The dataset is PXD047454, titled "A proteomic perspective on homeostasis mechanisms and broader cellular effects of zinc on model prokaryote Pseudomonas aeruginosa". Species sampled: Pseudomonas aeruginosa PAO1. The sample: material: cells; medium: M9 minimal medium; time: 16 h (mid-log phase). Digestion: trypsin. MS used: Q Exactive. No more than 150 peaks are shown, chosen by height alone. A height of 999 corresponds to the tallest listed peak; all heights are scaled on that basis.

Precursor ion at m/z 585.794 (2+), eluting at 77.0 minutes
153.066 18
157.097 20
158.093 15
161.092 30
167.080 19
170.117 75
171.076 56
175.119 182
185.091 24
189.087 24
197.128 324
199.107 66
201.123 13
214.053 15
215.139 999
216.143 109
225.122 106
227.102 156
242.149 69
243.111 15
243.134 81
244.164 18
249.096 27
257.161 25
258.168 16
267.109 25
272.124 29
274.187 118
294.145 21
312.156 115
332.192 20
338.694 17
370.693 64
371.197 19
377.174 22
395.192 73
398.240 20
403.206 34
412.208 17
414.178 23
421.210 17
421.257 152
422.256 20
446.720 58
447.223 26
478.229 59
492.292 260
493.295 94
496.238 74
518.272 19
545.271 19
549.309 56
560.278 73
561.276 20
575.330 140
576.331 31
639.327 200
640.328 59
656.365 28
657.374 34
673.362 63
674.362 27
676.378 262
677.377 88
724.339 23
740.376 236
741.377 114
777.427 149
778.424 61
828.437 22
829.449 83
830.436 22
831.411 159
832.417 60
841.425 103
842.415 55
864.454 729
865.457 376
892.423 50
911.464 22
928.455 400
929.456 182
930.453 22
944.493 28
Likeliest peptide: EISTTM(ox)AFVR, 99%
Mods: oxidation on M6; Chemical formula: C50H83N13O17S; Calculated mass: 1169.5751 Da; Share of listed intensity explained: 72%; Cleavages seen: 8 of 9; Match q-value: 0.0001; Organism: Pseudomonas aeruginosa; Stretches of unproven order: E1-I2
Interpreted peaks:
ion	m/z
y1	175.12
y2	274.19
y3	421.26
y4	492.29
y5	639.33
y6	740.38
y6^2+	370.69
y7	841.43
y7^2+	421.21
y8	928.46
b2	243.13
y1-NH3	158.09
y2-NH3	257.16
y5-CH4SO	575.33
y6-CH4SO	676.38
y6-CH4SO^2+	338.69
y7-CH4SO	777.43
y7-H2O^2+	412.21
y8-CH4SO	864.45
b2-H2O	225.12
b3-H2O	312.16
a2	215.14
internal-ST-CO	161.09
internal-ST-H2O	171.08
internal-ST	189.09
internal-IS	201.12
a2 13C	216.14
y6^2+ 13C	371.20
y4 13C	493.30
y5-CH4SO 13C	576.33
y5 13C	640.33
y6-CH4SO 13C	677.38
y6 13C	741.38
y7-CH4SO 13C	778.42
y8-CH4SO 13C	865.46
y8 13C	929.46
y8 13C2	930.45
Probable co-eluting peptide: GAIVGVIGGNGAGK (2+), giving b3 242.15, y4 332.19, b5 398.24, y7 560.28, y8 673.36, y10 829.45